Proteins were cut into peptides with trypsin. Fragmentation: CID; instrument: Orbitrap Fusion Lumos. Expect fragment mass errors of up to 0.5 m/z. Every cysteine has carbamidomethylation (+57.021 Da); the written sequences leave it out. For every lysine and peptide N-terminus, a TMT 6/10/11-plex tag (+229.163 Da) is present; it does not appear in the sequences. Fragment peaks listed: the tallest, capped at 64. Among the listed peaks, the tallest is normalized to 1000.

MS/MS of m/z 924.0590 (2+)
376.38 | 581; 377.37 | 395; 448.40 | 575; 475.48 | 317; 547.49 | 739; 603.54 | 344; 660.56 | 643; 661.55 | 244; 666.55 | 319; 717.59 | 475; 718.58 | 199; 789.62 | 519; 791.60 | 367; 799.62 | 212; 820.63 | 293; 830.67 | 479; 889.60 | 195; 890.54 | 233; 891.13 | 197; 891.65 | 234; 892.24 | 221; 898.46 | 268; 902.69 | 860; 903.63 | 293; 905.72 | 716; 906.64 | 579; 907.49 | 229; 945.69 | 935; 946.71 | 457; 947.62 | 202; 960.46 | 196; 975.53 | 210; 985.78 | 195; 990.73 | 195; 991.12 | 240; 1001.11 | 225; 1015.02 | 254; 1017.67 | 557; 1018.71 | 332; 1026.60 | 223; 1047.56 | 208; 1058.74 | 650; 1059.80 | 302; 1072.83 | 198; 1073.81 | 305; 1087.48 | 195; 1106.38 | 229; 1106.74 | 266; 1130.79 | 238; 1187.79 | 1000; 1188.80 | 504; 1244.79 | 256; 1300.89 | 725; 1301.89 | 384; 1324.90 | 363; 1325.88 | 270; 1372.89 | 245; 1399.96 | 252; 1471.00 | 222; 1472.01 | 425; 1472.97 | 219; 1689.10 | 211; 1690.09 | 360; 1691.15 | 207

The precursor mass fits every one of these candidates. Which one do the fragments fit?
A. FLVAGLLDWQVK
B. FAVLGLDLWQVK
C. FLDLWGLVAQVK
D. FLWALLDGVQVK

Answer: B

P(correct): 0.99
Fragment annotation: 376.38 is y1 | 475.48 is y2 | 603.54 is y3 | 789.62 is y4 | 902.69 is y5 | 1017.67 is y6 | 1130.79 is y7 | 1187.79 is y8 | 1300.89 is y9 | 1399.96 is y10 | 1471.00 is y11 | 448.40 is b2 | 547.49 is b3 | 660.56 is b4 | 717.59 is b5 | 830.67 is b6 | 945.69 is b7 | 1058.74 is b8 | 1244.79 is b9 | 1372.89 is b10 | 1472.01 is b11 | 661.55 is b4 isotope | 718.58 is b5 isotope | 903.63 is y5 isotope | 946.71 is b7 isotope | 1018.71 is y6 isotope | 1059.80 is b8 isotope | 1188.80 is y8 isotope | 1301.89 is y9 isotope | 1472.97 is b11 isotope